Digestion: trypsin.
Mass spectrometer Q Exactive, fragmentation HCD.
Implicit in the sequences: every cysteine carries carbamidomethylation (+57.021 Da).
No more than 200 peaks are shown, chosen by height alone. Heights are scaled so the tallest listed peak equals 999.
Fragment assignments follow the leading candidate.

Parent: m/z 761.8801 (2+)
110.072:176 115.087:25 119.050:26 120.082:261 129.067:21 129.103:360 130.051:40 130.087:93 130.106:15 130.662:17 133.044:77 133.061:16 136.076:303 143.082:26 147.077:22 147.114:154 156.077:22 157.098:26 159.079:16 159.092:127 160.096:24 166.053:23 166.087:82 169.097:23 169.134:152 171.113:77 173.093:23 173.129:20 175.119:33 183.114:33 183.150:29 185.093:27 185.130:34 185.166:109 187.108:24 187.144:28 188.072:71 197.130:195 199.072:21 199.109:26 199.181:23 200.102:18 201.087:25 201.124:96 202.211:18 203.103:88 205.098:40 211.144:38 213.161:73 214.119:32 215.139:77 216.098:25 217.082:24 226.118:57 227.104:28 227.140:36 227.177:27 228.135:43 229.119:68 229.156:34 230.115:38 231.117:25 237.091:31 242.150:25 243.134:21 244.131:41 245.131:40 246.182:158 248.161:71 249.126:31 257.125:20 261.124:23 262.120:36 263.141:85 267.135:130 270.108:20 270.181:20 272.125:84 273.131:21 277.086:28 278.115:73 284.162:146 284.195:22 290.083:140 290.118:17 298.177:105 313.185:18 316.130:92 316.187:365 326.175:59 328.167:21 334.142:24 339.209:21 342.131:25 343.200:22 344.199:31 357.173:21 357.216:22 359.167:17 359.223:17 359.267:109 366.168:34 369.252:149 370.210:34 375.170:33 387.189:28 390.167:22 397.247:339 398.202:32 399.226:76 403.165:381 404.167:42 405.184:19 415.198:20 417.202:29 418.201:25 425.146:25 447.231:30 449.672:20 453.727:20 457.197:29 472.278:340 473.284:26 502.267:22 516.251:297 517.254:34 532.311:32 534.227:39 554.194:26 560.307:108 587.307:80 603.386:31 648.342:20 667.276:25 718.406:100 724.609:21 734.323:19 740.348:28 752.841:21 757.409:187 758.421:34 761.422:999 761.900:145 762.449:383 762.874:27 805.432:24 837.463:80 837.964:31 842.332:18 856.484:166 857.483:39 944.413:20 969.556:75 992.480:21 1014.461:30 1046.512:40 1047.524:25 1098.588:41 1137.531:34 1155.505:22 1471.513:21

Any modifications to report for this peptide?
Yes, the peptide is modified: oxidation on M4.

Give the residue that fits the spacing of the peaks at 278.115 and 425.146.
The residue matching the gap of 147.031 is methionine (M) with oxidation, residue mass 147.035.

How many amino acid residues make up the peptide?
Residue count: 14.

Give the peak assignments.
{"147.114": "y1 +K", "246.182": "y2 +V", "472.278": "y4 +PE", "587.307": "y5 +D", "757.409": "y7 +GL", "856.484": "y8 +V", "969.556": "y9 +I", "1098.588": "y10 +E", "278.115": "b3 +GGY", "425.146": "b4 +M[Oxidation]", "554.194": "b5 +E", "667.276": "b6 +I", "129.103": "y1-H2O", "130.087": "y1-NH3", "229.156": "y2-NH3", "357.216": "y3-H2O", "370.210": "y7-H2O++", "270.181": "int(IVG)", "342.131": "int(DPE)", "390.167": "int(M[Oxidation]EI)", "399.226": "int(EIVG)", "136.076": "immonium Y", "130.106": "y1-H2O isotope", "473.284": "y4 isotope", "857.483": "y8 isotope"}

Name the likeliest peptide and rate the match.
1. GGYM[Oxidation]EIVGLDPEVK [99%]

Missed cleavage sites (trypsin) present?
Zero missed sites.

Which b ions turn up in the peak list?
b3, b4, b5 and b6.

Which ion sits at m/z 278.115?
m/z 278.115 is assigned as b3, that is, the first 3 residues (GGY), charge 1+.